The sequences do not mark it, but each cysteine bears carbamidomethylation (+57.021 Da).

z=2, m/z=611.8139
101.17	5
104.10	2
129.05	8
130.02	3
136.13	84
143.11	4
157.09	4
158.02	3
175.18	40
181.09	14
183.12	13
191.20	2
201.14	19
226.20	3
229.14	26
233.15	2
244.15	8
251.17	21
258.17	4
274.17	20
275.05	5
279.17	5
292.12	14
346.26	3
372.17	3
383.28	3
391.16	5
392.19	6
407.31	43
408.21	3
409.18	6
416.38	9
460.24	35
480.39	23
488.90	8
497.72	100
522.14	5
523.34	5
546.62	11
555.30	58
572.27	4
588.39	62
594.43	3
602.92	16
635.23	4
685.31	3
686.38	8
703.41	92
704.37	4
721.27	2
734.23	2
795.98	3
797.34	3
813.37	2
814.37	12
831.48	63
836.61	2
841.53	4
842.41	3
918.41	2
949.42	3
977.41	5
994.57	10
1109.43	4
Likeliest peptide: LDYQDKWVR
Probability correct: 0.99
Modified residues: none | Theoretical neutral mass: 1221.6142 Da | Precursor mass error: -0.8 ppm | Matched intensity: 77% | Bonds covered: 8 of 8 | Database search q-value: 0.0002 | Precursor neutral mass: 1221.613 Da
Matched peaks: 136.13 imm Y | 157.09 y1-H2O | 175.18 y1 | 201.14 a2 | 229.14 b2 | 274.17 y2 | 392.19 b3 | 407.31 y6-H2O(2+) | 416.38 y6(2+) | 460.24 y3 | 488.90 y7-H2O(2+) | 497.72 y7(2+) | 555.30 y8(2+) | 588.39 y4 | 602.92 prec-H2O(2+) | 635.23 b5 | 685.31 y5-H2O | 686.38 y5-NH3 | 703.41 y5 | 704.37 y5+i | 813.37 y6-H2O | 814.37 y6-NH3 | 831.48 y6 | 949.42 b7 | 977.41 y7-NH3 | 994.57 y7

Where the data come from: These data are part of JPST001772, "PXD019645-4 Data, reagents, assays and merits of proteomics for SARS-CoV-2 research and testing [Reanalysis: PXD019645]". Enzyme used for proteolysis: trypsin. Data acquired on Orbitrap Fusion Lumos. Fragment tolerance: 0.5 m/z.